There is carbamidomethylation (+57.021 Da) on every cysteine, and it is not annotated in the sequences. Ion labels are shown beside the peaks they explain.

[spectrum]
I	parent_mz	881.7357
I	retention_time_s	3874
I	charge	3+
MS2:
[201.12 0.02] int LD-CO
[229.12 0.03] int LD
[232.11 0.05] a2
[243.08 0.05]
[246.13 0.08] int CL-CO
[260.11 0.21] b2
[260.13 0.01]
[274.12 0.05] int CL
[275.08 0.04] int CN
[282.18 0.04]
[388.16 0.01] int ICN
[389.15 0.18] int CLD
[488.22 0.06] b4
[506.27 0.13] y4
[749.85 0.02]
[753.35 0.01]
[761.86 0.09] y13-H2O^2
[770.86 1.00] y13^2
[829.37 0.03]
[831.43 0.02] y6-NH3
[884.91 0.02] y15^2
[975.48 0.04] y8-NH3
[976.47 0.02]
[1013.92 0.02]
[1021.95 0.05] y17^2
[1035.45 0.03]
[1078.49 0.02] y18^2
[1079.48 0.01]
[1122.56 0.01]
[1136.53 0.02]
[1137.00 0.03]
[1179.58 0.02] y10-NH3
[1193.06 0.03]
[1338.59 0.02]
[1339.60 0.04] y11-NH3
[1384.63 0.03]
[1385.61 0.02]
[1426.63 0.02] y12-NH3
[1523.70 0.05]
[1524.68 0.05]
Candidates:
* VCLDICNIDPSCGFGSWRPSFR (fairly confident)
Elemental formula: C114H171N33O34S3
Precursor mass error: +0.9 ppm
Explained intensity: 81%
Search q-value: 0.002
Protein: Collagen alpha-3(VI) chain (COL6A3, P12111)
Precursor neutral mass: 2642.185 Da
Stretches of unproven order: V1-C2, L3-D4, C6-N7, I8-D9, P10-R18, P19-R22

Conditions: Source organism: Homo sapiens. The peptides come from proteins digested with trypsin. Measured on LTQ Orbitrap Velos.